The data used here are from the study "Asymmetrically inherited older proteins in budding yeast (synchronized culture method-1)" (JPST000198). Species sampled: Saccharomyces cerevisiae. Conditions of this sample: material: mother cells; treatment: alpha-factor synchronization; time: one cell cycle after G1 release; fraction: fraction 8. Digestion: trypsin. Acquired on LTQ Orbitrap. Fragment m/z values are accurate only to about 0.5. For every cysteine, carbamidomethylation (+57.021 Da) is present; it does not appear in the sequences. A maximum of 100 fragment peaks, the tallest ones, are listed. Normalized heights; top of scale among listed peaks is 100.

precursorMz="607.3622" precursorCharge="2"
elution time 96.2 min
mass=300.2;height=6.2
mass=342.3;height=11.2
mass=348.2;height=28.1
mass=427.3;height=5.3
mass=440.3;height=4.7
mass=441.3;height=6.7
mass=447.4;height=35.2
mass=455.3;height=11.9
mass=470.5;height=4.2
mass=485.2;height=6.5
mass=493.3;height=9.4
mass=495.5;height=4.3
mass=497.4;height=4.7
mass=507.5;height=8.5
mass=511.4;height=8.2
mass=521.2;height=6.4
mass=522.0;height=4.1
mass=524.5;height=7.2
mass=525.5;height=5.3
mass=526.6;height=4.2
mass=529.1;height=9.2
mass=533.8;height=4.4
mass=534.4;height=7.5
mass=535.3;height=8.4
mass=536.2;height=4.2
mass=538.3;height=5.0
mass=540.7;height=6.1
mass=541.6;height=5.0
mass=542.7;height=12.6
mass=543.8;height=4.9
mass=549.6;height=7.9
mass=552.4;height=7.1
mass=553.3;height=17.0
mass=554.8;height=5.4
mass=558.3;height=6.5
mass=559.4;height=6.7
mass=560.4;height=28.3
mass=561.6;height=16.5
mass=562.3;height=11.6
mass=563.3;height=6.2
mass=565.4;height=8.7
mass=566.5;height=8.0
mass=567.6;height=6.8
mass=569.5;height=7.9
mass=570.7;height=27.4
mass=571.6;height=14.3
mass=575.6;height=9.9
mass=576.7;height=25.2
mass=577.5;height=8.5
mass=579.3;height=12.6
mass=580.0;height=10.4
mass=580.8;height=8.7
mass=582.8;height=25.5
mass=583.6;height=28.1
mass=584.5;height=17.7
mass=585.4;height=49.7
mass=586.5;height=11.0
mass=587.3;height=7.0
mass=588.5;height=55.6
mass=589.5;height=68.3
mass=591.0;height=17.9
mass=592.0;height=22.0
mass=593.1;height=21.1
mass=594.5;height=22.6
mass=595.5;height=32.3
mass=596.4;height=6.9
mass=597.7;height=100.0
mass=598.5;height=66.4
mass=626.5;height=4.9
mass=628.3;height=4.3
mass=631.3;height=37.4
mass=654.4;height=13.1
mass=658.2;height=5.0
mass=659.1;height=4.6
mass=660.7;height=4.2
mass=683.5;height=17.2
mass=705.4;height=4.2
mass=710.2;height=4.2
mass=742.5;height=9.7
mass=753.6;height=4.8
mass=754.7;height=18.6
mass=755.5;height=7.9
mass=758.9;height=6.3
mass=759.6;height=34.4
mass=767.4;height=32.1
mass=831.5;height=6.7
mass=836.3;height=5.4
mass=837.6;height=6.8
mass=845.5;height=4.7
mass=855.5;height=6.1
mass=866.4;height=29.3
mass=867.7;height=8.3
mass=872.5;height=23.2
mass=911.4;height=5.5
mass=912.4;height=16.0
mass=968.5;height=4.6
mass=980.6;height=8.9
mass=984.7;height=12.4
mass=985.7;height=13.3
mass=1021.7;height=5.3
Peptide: LDILQAIVNSK
Est. probability: 99%
Other possibilities: none
Calculated monoisotopic mass: 1212.7078 Da
Matched intensity: 23%
Taxon: Saccharomyces cerevisiae
Stretches of unproven order: L1-D2, S10-K11
Matched peaks: {"342.3": "b3", "348.2": "y3", "427.3": "a4", "447.4": "y4", "455.3": "b4", "493.3": "y9++", "560.4": "y5", "565.4": "b5-H2O", "631.3": "y6", "654.4": "b6", "759.6": "y7", "767.4": "b7", "855.5": "y8-NH3", "866.4": "b8", "872.5": "y8", "980.6": "b9", "985.7": "y9"}